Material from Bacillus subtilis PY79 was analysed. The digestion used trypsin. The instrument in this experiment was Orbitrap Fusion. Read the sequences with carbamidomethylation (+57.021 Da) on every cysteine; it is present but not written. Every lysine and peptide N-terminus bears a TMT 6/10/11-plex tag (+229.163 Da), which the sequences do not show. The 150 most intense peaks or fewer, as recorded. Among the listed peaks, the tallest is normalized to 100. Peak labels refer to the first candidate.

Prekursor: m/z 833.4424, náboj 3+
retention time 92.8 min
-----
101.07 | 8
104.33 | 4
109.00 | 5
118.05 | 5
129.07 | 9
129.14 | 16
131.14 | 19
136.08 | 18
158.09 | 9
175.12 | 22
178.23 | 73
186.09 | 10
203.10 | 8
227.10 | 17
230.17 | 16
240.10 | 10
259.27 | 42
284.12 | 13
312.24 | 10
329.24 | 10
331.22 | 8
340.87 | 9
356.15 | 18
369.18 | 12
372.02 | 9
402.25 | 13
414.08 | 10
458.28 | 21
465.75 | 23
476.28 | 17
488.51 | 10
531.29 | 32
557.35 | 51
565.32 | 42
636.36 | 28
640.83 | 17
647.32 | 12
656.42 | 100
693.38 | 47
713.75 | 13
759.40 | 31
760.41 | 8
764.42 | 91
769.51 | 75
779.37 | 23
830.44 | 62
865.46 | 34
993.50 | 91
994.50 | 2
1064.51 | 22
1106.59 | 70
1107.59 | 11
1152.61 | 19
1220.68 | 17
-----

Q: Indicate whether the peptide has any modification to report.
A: No.

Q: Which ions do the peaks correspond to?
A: 175.12 (y1+ +R), 531.29 (y4+ +EQV), 759.40 (y6+ +LD), 830.44 (y7+ +A), 993.50 (y8+ +Y), 1106.59 (y9+ +L), 331.22 (b1+ +T), 402.25 (b2+ +A), 565.32 (b3+ +Y), 636.36 (b4+ +A), 693.38 (b5+ +G), 764.42 (b6+ +A), 865.46 (b7+ +T), 158.09 (y1-NH3+), 129.07 (internal-AG), 186.09 (internal-GQ), 203.10 (internal-TT), 101.07 (imm(Q)), 136.08 (imm(Y)), 230.17 (intact tag), 129.14 (reporter), 131.14 (reporter), 760.41 (y6+ isotope), 994.50 (y8+ isotope), 1107.59 (y9+ isotope)

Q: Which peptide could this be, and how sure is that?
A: TAYAGATTGQQLLYALDEQVR (prob. 99%)

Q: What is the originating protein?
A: Succinate dehydrogenase flavoprotein subunit (sdhA, P08065), residues 124 to 144.